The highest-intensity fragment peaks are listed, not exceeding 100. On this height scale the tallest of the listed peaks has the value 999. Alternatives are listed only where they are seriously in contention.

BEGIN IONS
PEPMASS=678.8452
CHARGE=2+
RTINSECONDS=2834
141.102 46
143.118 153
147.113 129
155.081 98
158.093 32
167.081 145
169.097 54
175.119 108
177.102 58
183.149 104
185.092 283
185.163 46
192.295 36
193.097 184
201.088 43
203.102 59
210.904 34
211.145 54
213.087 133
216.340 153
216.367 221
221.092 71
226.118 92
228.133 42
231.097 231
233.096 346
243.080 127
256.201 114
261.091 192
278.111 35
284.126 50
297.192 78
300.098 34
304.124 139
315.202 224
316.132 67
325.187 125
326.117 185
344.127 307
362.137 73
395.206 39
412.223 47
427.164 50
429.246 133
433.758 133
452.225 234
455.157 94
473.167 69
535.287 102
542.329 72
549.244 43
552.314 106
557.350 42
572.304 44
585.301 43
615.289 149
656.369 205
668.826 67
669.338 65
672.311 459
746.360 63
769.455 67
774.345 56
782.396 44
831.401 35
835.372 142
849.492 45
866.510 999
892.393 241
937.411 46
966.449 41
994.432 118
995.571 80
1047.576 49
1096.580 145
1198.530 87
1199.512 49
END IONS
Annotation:
- y1, 147.113
- a2, 233.096
- b2-H2O, 243.080
- b2, 261.091
- y3-H2O, 297.192
- y3, 315.202
- internal PLN, 325.187
- b3-H2O, 344.127
- b3, 362.137
- y4-NH3, 412.223
- y4, 429.246
- y8²⁺, 433.758
- b4-H2O, 473.167
- y5, 542.329
- internal PLNLN, 552.314
- y6, 656.369
- y7, 769.455
- y8-NH3, 849.492
- y8, 866.510
Likeliest peptide: EMTEPLNLNPAK (prob. 99%)
PTMs: none; Molecular formula: C58H97N15O20S; Backbone bonds with an ion: 9 of 11; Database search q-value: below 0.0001; Protein: N-acylneuraminate cytidylyltransferase (CMAS, Q3SZM5); Location: 189-200
Likely also present: YDNRPGAYGFGYGYGYGR [z=3] - y1 175.119, y3 395.206, y4 452.225, b4 549.244, y5 615.289, y6 672.311, y7 835.372, y8 892.393, b8 937.411, b9 994.432, b11 1198.530

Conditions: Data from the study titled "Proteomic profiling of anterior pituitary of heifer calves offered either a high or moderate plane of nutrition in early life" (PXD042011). Species of origin: Bos taurus. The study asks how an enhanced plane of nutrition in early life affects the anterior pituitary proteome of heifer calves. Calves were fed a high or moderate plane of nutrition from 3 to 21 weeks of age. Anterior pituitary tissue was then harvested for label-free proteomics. Conditions of this sample: material: anterior pituitary; time: 21 weeks of age. Protease: trypsin. Instrument: Q Exactive HF, HCD.